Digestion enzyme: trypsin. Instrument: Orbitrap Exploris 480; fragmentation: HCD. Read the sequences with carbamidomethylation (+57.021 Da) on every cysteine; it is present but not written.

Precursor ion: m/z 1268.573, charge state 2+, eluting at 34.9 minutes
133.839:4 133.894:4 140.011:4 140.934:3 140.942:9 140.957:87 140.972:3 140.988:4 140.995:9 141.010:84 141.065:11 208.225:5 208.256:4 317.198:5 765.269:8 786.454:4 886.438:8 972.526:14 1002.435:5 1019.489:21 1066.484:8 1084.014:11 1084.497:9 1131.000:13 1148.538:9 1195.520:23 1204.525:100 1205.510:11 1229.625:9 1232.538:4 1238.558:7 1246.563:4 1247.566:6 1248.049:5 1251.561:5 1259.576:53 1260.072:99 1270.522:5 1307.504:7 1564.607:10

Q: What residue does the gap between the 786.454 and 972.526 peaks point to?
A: Observed 186.072, residue mass 186.079, matched to tryptophan (W).

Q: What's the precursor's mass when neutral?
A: 2535.131 Da, the result of (m/z minus 1.00728) times 2.

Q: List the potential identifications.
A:
1. [Gln->pyro-Glu]-QEEEHEQREEQEWPRKEEK, confident

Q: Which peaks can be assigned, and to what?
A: {"765.269": "b6", "786.454": "y6", "886.438": "y13^2", "972.526": "y7", "1002.435": "b15^2", "1019.489": "y15^2", "1066.484": "b16^2", "1084.014": "y16^2", "1131.000": "b17^2", "1148.538": "y17^2", "1195.520": "b18^2", "1204.525": "y18-17^2", "1229.625": "y9", "1259.576": "parent-18^2", "1260.072": "parent-17^2", "1307.504": "b10", "1564.607": "b12"}

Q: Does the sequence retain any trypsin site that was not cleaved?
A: 3 missed, following R8, R15 and K16.

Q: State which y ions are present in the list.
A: y6, y7, y9, y13, y15, y16 and y17.

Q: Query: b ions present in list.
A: b6, b10, b12, b15, b16, b17 and b18.